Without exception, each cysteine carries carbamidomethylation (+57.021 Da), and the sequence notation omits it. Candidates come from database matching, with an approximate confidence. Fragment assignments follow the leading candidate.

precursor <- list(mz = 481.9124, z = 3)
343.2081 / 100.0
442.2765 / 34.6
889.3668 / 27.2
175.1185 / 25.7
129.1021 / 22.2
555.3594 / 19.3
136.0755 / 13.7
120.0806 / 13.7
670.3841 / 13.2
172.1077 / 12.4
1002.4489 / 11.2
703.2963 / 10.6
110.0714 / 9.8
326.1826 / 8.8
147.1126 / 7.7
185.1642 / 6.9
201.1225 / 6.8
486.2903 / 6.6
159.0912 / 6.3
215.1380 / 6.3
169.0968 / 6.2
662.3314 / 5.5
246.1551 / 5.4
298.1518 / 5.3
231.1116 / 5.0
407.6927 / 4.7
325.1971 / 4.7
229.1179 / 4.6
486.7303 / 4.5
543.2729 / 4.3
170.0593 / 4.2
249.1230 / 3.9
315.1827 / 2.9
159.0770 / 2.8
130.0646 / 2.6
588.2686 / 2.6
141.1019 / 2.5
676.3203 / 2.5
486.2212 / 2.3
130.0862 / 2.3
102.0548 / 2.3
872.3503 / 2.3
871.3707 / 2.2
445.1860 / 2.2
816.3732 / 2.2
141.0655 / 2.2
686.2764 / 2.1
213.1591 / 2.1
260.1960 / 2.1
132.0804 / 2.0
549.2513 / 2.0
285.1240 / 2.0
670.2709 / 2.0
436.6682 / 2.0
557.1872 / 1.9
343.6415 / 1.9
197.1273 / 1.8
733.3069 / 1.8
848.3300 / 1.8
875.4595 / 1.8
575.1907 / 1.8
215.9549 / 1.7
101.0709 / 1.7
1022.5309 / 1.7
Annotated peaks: 141.0655: internal GT-H2O; 141.1019: internal PA-CO; 159.0770: internal GT; 159.0912: imm(W); 169.0968: internal PA; 172.1077: y3++; 175.1185: y1; 185.1642: internal LV-CO; 197.1273: internal VP; 201.1225: internal DL-CO; 213.1591: internal LV; 229.1179: internal DL; 246.1551: y2; 298.1518: b2-NH3; 315.1827: b2; 325.1971: y3-H2O; 326.1826: y3-NH3; 343.2081: y3; 343.6415: b6-NH3++; 436.6682: b8-NH3++; 442.2765: y4; 445.1860: b8++; 555.3594: y5; 670.3841: y6; 686.2764: b6-NH3; 703.2963: b6; 889.3668: b8; 1002.4489: b9
Ranking:
#1 WKGTDDADLVPAR, near certain, 99%
Theoretical neutral mass: 1442.7154 Da
Error: -0.0 ppm
Matched intensity: 68%
Bonds covered: 8 of 12
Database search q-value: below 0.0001
Organism: Nasonia vitripennis
Residues whose order the peaks leave open: W1-K2, G3-D6

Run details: Sampled organism(s): Nasonia vitripennis. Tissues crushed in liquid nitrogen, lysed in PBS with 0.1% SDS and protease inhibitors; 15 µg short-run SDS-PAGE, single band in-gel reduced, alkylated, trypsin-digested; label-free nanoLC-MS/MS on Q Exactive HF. Protease: trypsin. Data were collected on Q Exactive HF.